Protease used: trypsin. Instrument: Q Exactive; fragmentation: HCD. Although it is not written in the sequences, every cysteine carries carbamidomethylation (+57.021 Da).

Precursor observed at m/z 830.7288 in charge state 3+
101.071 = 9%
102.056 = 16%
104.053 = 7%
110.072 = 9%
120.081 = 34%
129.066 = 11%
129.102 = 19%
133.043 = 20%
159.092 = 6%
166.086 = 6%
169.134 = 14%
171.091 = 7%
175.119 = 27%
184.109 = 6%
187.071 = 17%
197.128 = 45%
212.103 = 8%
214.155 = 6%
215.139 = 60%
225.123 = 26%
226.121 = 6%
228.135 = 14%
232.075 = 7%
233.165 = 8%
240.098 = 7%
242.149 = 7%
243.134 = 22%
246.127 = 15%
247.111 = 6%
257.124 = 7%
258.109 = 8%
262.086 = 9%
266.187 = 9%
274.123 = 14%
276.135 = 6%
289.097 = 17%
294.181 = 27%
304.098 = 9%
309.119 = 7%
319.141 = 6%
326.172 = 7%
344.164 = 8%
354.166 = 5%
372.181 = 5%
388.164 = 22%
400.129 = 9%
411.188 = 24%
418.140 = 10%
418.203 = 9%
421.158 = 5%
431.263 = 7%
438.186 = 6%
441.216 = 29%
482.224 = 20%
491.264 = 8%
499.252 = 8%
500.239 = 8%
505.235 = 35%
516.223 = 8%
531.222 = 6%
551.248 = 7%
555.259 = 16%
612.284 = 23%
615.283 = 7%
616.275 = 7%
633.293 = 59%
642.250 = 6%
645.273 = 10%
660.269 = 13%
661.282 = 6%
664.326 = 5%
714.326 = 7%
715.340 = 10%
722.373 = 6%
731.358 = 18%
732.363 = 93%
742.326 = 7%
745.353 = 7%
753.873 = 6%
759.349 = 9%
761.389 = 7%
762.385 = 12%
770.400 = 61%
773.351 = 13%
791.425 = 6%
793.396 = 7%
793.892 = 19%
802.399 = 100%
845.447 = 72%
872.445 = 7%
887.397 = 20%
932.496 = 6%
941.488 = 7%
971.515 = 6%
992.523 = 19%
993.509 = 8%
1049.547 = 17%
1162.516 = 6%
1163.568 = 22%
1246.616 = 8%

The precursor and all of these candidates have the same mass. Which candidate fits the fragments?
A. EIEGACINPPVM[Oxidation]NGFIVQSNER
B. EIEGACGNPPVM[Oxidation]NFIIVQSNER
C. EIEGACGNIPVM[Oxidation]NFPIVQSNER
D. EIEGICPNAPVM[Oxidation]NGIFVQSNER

Which one? A, EIEGACINPPVM[Oxidation]NGFIVQSNER.

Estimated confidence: 99%
Marked peaks: 101.07 (imm(Q)); 102.06 (a1); 104.05 (imm(M)); 120.08 (imm(F)); 129.07 (int(GA)); 133.04 (imm(C(cam))); 169.13 (int(PV-CO)); 175.12 (y1); 184.11 (int(NP-CO)); 187.07 (int(EG)); 197.13 (int(PV)); 212.10 (int(NP)); 215.14 (a2); 225.12 (b2-H2O); 228.14 (int(IN)); 232.08 (int(AC)); 240.10 (int(EGA-H2O)); 243.13 (b2); 246.13 (int(CI-CO)); 247.11 (int(VM[Oxidation])); 258.11 (int(EGA)); 262.09 (int(M[Oxidation]N)); 274.12 (int(CI)); 289.10 (int(GAC)); 294.18 (int(PPV)); 319.14 (int(NGF)); 344.16 (int(PVM[Oxidation])); 354.17 (b3-H2O); 372.18 (b3); 388.16 (int(CIN)); 411.19 (b4-H2O); 418.14 (int(EGAC)); 418.20 (y3); 441.22 (int(PPVM[Oxidation])); 482.22 (b5-H2O); 500.24 (b5); 505.24 (y4); 555.26 (int(PPVM[Oxidation]N)); 612.28 (int(PPVM[Oxidation]NG)); 615.28 (y5-H2O); 616.28 (y5-NH3); 633.29 (y5); 642.25 (b6-H2O); 660.27 (b6); 715.34 (y6-NH3); 732.36 (y6); 745.35 (y13-NH3++); 753.87 (y13++); 770.40 (y14-CH4SO++); 773.35 (b7); 793.40 (y14-H2O++); 793.89 (y14-NH3++); 802.40 (y14++); 845.45 (y7); 887.40 (b8); 992.52 (y8); 1049.55 (y9); 1163.57 (y10); 1246.62 (y11-CH4SO)